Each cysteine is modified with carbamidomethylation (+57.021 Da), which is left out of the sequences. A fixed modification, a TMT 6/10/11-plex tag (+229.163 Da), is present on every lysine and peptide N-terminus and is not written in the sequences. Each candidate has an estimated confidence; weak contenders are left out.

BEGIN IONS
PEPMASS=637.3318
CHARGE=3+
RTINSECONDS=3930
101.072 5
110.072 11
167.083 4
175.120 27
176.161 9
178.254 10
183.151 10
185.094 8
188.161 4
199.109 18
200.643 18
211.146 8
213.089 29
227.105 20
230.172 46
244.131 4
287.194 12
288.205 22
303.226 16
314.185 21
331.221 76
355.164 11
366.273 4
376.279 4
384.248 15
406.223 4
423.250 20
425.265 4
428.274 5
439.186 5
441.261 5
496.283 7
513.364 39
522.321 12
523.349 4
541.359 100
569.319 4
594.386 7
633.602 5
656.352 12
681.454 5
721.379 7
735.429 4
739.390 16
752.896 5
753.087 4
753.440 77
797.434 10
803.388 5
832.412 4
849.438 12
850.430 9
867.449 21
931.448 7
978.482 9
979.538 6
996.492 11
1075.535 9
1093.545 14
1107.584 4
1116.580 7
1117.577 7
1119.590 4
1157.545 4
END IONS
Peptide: TPIPDPEQM[Oxidation]SQH[Oxidation]IR [likely, 75%] / none of these [unlikely, 25%]
Fragment assignments:
541.36: b3
753.44: b5
331.22: b1
230.17: intact tag
513.36: a3
213.09: PD internal
175.12: y1
288.21: y2
867.45: y7-CH4SO
423.25: y3-H2O
227.11: PE internal
199.11: PE-CO internal
303.23: a1
739.39: y6-CH4SO
1093.55: y9-CH4SO
656.35: y5
110.07: immonium H
996.49: y8-CH4SO
355.16: PEQ internal
183.15: PI-CO internal
185.09: PD-CO internal
211.15: PI internal
931.45: y7
979.54: b7
441.26: y3
803.39: y6
101.07: immonium Q
439.19: PDPE internal
428.27: b2
1157.55: y9
735.43: b5-H2O
523.35: b3-H2O
569.32: y4

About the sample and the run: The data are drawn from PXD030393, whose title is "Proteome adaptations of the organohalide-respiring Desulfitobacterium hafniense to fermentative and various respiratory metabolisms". The sample under study is from Desulfitobacterium hafniense DCB-2. Experimental condition: strain: DCB-2; material: cells; extract: OFF-Gel peptide fraction; fraction: 04. Protease for the digest: trypsin. Recorded with HCD fragmentation (instrument: Orbitrap Fusion Lumos).